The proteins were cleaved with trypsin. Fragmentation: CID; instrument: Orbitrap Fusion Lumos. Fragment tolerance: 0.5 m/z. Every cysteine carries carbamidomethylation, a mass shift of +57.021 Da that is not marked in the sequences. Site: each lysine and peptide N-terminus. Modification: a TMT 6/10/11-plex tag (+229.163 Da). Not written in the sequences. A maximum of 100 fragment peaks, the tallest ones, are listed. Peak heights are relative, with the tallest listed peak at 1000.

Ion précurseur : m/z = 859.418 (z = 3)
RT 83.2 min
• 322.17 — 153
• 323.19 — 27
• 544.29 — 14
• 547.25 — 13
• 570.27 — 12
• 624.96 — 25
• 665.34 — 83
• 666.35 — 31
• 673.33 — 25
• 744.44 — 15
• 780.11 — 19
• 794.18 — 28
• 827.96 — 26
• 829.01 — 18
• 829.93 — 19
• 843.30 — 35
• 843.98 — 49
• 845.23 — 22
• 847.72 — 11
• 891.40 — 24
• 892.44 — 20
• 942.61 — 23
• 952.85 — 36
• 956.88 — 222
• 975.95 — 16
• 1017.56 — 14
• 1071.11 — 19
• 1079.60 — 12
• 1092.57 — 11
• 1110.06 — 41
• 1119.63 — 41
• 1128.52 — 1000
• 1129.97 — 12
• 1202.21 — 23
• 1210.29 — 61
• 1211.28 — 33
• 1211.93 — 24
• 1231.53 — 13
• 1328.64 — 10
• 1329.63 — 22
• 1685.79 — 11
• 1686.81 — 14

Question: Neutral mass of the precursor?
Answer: The calculation (m/z − 1.00728) × 3 returns 2575.232 Da.

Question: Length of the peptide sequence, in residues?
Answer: Its length is 20 residues.

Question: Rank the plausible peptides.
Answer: EGQEATCSRPQIVPEPMDFR [firm]

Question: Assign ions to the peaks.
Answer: 1128.52 is b18^2 | 956.88 is b15^2 | 322.17 is y2 | 665.34 is y5 | 952.85 is y16^2 | 843.30 is b13^2 | 666.35 is y5 M+1 | 624.96 is b9^2 | 891.40 is y7 | 544.29 is b3 | 1685.79 is b13

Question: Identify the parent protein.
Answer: Nuclear autoantigen Sp-100 (SP100, P23497), residues 367 to 386.

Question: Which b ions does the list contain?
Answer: b3, b9, b13, b15 and b18.

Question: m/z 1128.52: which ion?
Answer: Assignment for m/z 1128.52: b18^2, i.e. the first 18 residues (EGQEATCSRPQIVPEPMD), charge 2+.

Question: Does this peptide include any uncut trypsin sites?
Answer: None present.